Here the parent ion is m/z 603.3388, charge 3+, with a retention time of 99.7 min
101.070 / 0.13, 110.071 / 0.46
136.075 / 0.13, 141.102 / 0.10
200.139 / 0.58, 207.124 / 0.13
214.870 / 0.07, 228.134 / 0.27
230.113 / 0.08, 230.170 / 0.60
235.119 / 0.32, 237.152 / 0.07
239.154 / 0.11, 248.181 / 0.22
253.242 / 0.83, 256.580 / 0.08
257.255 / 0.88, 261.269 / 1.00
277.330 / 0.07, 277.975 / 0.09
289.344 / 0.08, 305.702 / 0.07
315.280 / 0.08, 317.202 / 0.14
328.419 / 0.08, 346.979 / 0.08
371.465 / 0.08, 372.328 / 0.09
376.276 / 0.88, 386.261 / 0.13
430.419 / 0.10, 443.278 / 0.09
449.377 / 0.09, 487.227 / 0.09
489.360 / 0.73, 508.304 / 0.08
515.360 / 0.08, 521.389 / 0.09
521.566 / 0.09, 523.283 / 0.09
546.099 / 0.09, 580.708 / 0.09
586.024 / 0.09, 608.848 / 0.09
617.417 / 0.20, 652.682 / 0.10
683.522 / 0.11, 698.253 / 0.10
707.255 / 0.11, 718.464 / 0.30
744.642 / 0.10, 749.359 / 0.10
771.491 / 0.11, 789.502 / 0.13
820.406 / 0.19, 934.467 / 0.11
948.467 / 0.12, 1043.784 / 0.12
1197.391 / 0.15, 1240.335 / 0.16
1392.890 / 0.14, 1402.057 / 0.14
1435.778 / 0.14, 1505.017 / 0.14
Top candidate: NLAPHWTQAATQLK(tmt) - 99%
Elemental formula: C79[13C]4H131N22[15N]O22; Mass error: +0.1 ppm; Explained intensity: 38%; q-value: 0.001; Source protein: protein disulfide-isomerase (MGAL_10B043772, A0A8B6FXU3); Position in protein: 154-167; Observed mass: 1806.995 Da
Fragment annotation:
101.070 / 0.13 [imm(Q)], 110.071 / 0.46 [imm(H)]
136.075 / 0.13 [unassigned], 141.102 / 0.10 [unassigned]
200.139 / 0.58 [a2], 207.124 / 0.13 [unassigned]
214.870 / 0.07 [unassigned], 228.134 / 0.27 [b2]
230.113 / 0.08 [unassigned], 230.170 / 0.60 [whole tag]
235.119 / 0.32 [unassigned], 237.152 / 0.07 [unassigned]
239.154 / 0.11 [unassigned], 248.181 / 0.22 [unassigned]
253.242 / 0.83 [unassigned], 256.580 / 0.08 [unassigned]
257.255 / 0.88 [unassigned], 261.269 / 1.00 [unassigned]
277.330 / 0.07 [unassigned], 277.975 / 0.09 [unassigned]
289.344 / 0.08 [unassigned], 305.702 / 0.07 [unassigned]
315.280 / 0.08 [unassigned], 317.202 / 0.14 [unassigned]
328.419 / 0.08 [unassigned], 346.979 / 0.08 [unassigned]
371.465 / 0.08 [unassigned], 372.328 / 0.09 [unassigned]
376.276 / 0.88 [y1], 386.261 / 0.13 [unassigned]
430.419 / 0.10 [unassigned], 443.278 / 0.09 [unassigned]
449.377 / 0.09 [unassigned], 487.227 / 0.09 [int WTQA]
489.360 / 0.73 [y2], 508.304 / 0.08 [unassigned]
515.360 / 0.08 [unassigned], 521.389 / 0.09 [unassigned]
521.566 / 0.09 [unassigned], 523.283 / 0.09 [unassigned]
546.099 / 0.09 [unassigned], 580.708 / 0.09 [unassigned]
586.024 / 0.09 [unassigned], 608.848 / 0.09 [unassigned]
617.417 / 0.20 [y3], 652.682 / 0.10 [unassigned]
683.522 / 0.11 [unassigned], 698.253 / 0.10 [unassigned]
707.255 / 0.11 [unassigned], 718.464 / 0.30 [y4]
744.642 / 0.10 [unassigned], 749.359 / 0.10 [unassigned]
771.491 / 0.11 [y5-H2O], 789.502 / 0.13 [y5]
820.406 / 0.19 [b7], 934.467 / 0.11 [unassigned]
948.467 / 0.12 [b8], 1043.784 / 0.12 [unassigned]
1197.391 / 0.15 [unassigned], 1240.335 / 0.16 [unassigned]
1392.890 / 0.14 [unassigned], 1402.057 / 0.14 [unassigned]
1435.778 / 0.14 [unassigned], 1505.017 / 0.14 [unassigned]

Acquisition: The material is from Mytilus galloprovincialis. Experimental condition: run type: fraction series; material: gills; mixed conditions: control, solvent control (acetone) and TDCPP 10 µg/L at 7 and 28 days; extract: high pH reversed-phase peptide fraction; fraction: fraction 8. For digestion, trypsin was used. Acquisition was done on LTQ Orbitrap Elite.